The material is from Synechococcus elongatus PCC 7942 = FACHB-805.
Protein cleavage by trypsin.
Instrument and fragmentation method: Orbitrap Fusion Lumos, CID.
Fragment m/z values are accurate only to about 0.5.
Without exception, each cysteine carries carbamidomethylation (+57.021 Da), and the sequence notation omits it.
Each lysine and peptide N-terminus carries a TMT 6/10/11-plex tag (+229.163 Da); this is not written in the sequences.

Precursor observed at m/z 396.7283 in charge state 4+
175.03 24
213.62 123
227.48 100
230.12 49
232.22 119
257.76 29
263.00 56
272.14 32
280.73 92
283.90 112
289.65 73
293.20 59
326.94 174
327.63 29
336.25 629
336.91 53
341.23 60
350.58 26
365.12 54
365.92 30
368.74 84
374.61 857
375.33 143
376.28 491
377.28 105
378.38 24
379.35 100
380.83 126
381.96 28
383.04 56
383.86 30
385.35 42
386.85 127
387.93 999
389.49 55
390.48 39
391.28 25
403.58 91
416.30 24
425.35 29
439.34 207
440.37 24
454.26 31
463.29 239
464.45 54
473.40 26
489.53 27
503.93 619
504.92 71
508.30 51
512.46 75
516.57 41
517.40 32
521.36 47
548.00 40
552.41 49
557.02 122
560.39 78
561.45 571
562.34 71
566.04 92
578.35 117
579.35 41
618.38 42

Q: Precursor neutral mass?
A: The m/z less the proton mass (1.00728), all multiplied by 4, is 1582.884 Da.

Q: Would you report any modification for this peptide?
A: No, nothing to report.

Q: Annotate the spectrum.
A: {"y1 +K": 376.28, "y2 +S": 463.29, "y2 2+": 232.22, "y3 +D": 578.35, "y8 2+": 566.04, "b2 +SH": 454.26, "b6 2+": 439.34, "b7 2+ +E": 503.93, "b7 3+": 336.25, "b8 2+ +D": 561.45, "b8 3+": 374.61, "y8-H2O 2+": 557.02, "b5-H2O 2+": 380.83, "y5 2+ or b9 3+": 403.58, "y1 13C": 377.28, "y2 13C": 464.45, "y3 13C": 579.35}

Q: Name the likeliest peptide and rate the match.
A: SHARPVEDSK
Certainty: very high